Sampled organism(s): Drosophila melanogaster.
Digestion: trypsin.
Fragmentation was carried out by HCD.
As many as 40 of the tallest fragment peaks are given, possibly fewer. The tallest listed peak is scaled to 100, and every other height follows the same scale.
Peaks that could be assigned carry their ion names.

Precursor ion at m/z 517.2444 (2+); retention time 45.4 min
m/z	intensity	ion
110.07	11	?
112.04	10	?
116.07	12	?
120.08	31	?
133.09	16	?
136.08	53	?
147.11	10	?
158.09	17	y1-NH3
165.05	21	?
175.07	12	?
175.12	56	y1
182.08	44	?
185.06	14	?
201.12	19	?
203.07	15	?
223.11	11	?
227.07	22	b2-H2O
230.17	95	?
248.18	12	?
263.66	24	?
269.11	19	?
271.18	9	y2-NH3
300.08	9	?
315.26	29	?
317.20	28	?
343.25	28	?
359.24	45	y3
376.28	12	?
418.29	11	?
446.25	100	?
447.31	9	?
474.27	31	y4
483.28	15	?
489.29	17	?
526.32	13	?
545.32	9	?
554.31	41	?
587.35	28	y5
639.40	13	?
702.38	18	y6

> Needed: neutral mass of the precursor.
The m/z less the proton mass (1.00728), all multiplied by 2, is 1032.474 Da.

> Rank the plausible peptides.
[+42.0106]-SDSDLDALR - 99%

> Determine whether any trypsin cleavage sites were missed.
Missed sites: 0.

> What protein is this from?
GEO07442p1 (PDCD-5, Q9VUZ8), residues 2 to 10.